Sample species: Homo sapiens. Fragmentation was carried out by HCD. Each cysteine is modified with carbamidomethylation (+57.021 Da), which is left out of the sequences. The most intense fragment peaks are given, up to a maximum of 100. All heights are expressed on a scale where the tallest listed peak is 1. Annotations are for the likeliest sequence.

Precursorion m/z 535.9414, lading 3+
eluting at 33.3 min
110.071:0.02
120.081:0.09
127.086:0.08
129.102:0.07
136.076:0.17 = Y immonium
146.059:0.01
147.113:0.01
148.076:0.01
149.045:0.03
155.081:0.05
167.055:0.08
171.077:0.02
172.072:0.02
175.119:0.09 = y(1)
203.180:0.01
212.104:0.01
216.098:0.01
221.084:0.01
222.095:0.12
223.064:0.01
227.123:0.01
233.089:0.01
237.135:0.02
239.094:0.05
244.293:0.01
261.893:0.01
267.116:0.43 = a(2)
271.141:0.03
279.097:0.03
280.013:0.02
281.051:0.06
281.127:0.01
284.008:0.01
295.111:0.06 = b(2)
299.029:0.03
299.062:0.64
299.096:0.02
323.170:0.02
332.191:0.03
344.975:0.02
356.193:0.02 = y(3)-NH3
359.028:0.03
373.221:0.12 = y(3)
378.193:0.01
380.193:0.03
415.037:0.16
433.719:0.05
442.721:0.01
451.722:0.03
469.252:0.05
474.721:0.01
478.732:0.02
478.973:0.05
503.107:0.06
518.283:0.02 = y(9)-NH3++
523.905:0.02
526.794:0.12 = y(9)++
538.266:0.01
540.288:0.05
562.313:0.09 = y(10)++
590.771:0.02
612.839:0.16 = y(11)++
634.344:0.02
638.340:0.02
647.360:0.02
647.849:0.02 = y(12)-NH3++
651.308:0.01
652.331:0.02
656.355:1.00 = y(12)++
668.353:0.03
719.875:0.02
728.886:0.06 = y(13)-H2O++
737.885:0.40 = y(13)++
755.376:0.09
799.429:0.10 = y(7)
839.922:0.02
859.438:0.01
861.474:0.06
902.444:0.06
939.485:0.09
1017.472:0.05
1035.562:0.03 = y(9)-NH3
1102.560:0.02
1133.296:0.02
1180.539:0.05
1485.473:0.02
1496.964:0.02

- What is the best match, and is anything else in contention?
  MYSTAPRPSLEPTR
Match confidence: 0.99
Competing matches: n/a

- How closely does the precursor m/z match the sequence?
  theoretical_mz=535.9400; error=+2.7 ppm.

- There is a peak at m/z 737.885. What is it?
  What appears at m/z 737.885 is y(13)++, namely the last 13 residues (YSTAPRPSLEPTR), charge 2+.

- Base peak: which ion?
  The m/z 656.355 peak is y(12)++, meaning the last 12 residues (STAPRPSLEPTR), charge 2+.